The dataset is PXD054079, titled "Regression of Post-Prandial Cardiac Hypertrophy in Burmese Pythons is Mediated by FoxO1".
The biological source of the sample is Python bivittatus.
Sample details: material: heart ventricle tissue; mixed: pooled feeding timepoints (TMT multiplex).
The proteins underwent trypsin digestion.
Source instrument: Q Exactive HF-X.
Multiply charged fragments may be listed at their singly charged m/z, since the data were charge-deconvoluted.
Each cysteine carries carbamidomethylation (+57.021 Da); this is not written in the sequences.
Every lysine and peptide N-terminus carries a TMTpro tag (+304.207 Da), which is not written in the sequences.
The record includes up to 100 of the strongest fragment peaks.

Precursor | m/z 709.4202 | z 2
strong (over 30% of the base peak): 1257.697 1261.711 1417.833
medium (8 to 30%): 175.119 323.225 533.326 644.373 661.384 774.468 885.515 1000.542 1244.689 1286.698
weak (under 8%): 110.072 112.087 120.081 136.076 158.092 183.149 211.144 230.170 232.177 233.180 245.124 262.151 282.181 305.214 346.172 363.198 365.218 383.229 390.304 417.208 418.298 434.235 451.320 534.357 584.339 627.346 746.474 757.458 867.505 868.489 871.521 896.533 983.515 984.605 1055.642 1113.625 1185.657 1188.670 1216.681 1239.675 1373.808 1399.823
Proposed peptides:
  LN(+0.98)QLPLATSR | 99%
Modified residues: deamidation on N2
Formula: C56[13C]7H109N15[15N]2O19
Calculated mass: 1416.8261 Da
Precursor mass error: -0.2 ppm
Matched intensity: 53%
Bond coverage: 9 of 9
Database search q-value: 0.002
Neutral mass: 1416.826 Da
Order not fixed by the main ion series: none
What each peak is: 112.087: imm. R-17; 158.092: y1-17; 175.119: y1; 245.124: y2-17; 262.151: y2; 282.181: int(PLA); 305.214: tag ion; 346.172: y3-17; 363.198: y3; 383.229: int(PLAT); 390.304: a1; 417.208: y4-17; 418.298: b1; 434.235: y4; 533.326: b2; 627.346: y6-17; 644.373: y6; 661.384: b3; 746.474: a4; 757.458: y7; 774.468: b4; 867.505: y8-18; 868.489: y8-17; 871.521: b5; 885.515: y8; 983.515: y9-17; 984.605: b6; 1000.542: y9; 1055.642: b7; 1417.833: prec